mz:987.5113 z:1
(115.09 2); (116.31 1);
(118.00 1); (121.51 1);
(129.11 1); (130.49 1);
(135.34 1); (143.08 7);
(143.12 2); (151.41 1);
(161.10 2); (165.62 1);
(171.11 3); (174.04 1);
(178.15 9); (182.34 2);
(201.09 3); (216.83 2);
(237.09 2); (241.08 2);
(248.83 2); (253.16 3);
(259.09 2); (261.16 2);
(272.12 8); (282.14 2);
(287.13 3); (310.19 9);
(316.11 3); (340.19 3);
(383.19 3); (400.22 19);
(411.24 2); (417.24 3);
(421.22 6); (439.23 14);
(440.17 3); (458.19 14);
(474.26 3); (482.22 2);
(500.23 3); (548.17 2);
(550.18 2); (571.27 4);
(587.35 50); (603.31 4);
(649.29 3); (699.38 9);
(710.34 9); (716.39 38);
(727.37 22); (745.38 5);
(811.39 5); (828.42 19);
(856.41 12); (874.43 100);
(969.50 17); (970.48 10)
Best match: AAEEGLREL
Confidence: 99%
Precursor error: +0.8 ppm
Protein: Death-associated protein kinase 3 (DAPK3, O43293)
Protein positions: 334-342
Stretches of unproven order: none
Marked peaks: 417.24 (y3); 587.35 (y5); 716.39 (y6); 143.08 (b2); 272.12 (b3); 458.19 (b5); 571.27 (b6); 727.37 (b7); 856.41 (b8); 440.17 (b5-H2O); 710.34 (b7-NH3); 115.09 (a2); 699.38 (a7); 828.42 (a8); 969.50 (precursor-H2O); 970.48 (precursor-NH3); 143.12 (GL-CO internal); 171.11 (GL internal); 201.09 (AE internal); 241.08 (EE-H2O internal); 259.09 (EE internal); 316.11 (EEG internal); 129.11 (Imm-R)

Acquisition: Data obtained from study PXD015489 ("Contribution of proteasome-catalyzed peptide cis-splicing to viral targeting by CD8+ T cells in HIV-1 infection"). Organism(s): Homo sapiens. Conditions of this sample: strain: CD4.221 HLA-C*03:03 transfectant; material: B cell line cells; treatment: HIV-1 NL4-3 infection; extract: HLA class I-bound peptides (W6/32 immunoprecipitation). The workflow contained no protease digestion step. The instrument in this experiment was Orbitrap Fusion Lumos.